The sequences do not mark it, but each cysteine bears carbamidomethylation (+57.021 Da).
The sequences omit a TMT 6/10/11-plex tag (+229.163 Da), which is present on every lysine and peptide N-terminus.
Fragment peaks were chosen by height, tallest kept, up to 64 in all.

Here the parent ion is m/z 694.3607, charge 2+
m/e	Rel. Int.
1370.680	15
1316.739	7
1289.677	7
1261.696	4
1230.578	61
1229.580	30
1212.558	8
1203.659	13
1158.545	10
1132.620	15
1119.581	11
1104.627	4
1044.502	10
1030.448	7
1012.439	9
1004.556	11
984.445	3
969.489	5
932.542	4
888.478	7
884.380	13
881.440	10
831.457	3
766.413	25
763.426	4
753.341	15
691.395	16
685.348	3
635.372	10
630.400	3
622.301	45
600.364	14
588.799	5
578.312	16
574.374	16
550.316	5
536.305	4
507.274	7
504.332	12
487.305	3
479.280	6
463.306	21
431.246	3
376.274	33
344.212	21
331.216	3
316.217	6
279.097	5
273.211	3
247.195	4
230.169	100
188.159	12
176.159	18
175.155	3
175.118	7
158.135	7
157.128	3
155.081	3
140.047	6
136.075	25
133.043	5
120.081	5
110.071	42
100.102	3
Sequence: NYDMMQK (99%)
Error: +2.0 ppm
Explained intensity: 44%
Bonds covered: 6 of 6
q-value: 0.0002
Measured neutral mass: 1386.707 Da
Stretches of unproven order: none
Fragment annotation: 136.08 -> immonium Y, 230.17 -> cleaved tag, 316.22 -> a1, 344.21 -> b1, 376.27 -> y1, 479.28 -> a2, 487.31 -> y2-NH3, 504.33 -> y2, 507.27 -> b2, 622.30 -> b3, 635.37 -> y3, 685.35 -> parent-H2O++, 753.34 -> b4, 766.41 -> y4, 881.44 -> y5, 884.38 -> b5, 984.45 -> a6, 1012.44 -> b6, 1044.50 -> y6

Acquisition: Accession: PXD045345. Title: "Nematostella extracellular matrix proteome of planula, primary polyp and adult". Sample from Nematostella vectensis. Sample details: material: decellularized mesoglea (extracellular matrix). Proteins were digested with trypsin. Measurements were performed with Q Exactive as the instrument.